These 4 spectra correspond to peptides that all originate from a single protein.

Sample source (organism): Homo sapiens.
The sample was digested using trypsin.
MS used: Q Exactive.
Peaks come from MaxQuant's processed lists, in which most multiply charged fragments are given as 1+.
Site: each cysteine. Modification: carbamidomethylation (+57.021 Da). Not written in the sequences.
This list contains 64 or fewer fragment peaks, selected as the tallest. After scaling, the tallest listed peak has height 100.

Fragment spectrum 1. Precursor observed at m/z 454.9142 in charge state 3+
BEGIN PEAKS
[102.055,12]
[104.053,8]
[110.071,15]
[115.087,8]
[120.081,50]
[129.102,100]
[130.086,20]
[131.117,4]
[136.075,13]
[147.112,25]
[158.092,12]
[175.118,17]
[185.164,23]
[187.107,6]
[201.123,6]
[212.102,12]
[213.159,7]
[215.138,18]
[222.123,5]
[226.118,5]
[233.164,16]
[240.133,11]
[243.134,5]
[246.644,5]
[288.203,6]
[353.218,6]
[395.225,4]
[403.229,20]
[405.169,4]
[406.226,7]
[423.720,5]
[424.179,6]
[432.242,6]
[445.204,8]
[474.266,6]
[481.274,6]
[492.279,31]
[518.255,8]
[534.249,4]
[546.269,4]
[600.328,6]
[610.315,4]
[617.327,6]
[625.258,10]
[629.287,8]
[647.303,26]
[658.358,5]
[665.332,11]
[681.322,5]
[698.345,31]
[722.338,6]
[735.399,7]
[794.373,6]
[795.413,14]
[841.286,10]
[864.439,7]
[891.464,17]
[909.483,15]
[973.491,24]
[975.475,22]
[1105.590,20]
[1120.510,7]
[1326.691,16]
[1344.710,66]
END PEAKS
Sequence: EKLQEDKPTFK, probability 99%
What each peak is:
a1: 102.055
imm(F): 120.081
y1-18: 129.102
y1-17: 130.086
y1: 147.112
b2-18: 240.133
y4^2: 246.644
b3-18: 353.218
y3: 395.225
y7-18^2: 423.720
y4-18: 474.266
b4-18: 481.274
y4: 492.279
b5-18: 610.315
y6: 735.399
y7: 864.439
y8-17: 975.475
y9: 1105.590

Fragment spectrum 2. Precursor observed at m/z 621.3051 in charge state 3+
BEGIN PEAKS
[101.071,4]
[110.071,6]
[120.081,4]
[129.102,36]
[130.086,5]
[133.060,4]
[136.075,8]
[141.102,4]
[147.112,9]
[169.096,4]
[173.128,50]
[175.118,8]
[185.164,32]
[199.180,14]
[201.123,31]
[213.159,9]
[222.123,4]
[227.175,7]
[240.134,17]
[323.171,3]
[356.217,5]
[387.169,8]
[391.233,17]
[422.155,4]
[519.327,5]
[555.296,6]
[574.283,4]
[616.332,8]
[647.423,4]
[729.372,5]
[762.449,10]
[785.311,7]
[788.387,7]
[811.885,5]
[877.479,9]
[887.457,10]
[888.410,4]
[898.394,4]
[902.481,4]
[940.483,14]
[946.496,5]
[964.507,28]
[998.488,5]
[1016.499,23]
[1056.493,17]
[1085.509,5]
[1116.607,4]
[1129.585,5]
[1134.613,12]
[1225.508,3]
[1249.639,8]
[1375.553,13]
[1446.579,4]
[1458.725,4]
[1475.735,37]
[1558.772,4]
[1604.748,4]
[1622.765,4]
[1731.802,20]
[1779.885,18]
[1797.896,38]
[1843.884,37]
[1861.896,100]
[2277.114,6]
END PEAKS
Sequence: [Gln->pyro-Glu]-QKM[Oxidation]PEDGLSDDKKPFK, probability 99%
What each peak is:
imm(Q): 101.071
imm(F): 120.081
y1-18: 129.102
y1-17: 130.086
y1: 147.112
b2-18: 222.123
b2: 240.134
b3-64: 323.171
b3: 387.169
y3: 391.233
y4: 519.327
y5: 647.423
y13-18^2: 729.372
y6: 762.449
b7: 785.311
y14^2: 811.885
y7: 877.479
b8: 898.394
y8-18: 946.496
y8: 964.507
y10-18: 1116.607
y10: 1134.613
y11: 1249.639
y13: 1475.735
y14-64: 1558.772
y14-18: 1604.748
y14: 1622.765
precursor: 1861.896

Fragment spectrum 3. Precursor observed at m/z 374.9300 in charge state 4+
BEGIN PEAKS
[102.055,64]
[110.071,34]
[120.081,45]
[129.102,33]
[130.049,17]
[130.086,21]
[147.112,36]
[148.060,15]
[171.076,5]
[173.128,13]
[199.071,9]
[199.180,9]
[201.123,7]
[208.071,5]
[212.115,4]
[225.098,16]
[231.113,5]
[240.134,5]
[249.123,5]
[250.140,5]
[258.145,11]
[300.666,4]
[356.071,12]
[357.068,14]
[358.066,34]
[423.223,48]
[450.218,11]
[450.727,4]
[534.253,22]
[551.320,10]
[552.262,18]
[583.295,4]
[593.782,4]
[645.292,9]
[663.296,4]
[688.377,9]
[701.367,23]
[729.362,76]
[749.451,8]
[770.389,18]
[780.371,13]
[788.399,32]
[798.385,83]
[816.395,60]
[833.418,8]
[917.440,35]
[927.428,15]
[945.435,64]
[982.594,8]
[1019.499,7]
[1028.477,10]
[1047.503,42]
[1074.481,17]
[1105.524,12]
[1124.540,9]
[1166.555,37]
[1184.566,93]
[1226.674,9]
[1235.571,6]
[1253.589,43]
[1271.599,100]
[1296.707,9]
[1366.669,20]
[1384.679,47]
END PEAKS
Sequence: RRGETESEEFEK, probability 99%
What each peak is:
imm(E): 102.055
imm(F): 120.081
y1-18: 129.102
y1-17: 130.086
y1: 147.112
y3^2: 212.115
b4^2: 250.140
y2-18: 258.145
b5^2: 300.666
y3: 423.223
y4-18: 534.253
y4: 552.262
b5-17: 583.295
y5-18: 663.296
a6: 701.367
b6: 729.362
a7: 788.399
b7-18: 798.385
b7: 816.395
a8: 917.440
b8-18: 927.428
b8: 945.435
b9: 1074.481

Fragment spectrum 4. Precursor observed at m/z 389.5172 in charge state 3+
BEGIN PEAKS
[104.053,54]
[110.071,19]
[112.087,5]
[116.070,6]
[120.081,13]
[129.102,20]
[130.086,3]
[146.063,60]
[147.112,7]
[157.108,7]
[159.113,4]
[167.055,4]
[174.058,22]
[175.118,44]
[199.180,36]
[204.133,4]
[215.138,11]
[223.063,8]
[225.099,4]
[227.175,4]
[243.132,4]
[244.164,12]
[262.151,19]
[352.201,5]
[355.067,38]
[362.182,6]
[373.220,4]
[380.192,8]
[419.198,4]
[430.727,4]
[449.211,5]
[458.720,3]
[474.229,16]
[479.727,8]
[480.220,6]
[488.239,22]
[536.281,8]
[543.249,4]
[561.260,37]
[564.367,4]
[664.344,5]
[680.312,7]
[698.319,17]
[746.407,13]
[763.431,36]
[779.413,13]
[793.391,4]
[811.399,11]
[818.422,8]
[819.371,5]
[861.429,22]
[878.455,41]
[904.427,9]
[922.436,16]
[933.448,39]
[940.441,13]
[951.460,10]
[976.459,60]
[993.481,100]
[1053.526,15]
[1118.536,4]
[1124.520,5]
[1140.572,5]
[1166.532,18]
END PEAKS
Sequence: [Acetyl]-MDDFERRR, probability 99%
What each peak is:
imm(M): 104.053
imm(R-17): 112.087
imm(F): 120.081
a1: 146.063
y1-18: 157.108
b1: 174.058
y1: 175.118
y3^2: 244.164
y6-18^2: 430.727
y7-18^2: 488.239
y5-17: 746.407
y5: 763.431
y6-17: 861.429
y6: 878.455
y7-17: 976.459
y7: 993.481
precursor: 1166.532

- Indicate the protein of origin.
  Caldesmon (CALD1, Q05682).

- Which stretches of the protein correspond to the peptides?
  MDDFERRR (1-8), EKLQEDKPTFK (449-459), RRGETESEEFEK (542-553), QKMPEDGLSDDKKPFK (620-635).

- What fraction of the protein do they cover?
  Of 793 residues, they cover 47 (6%).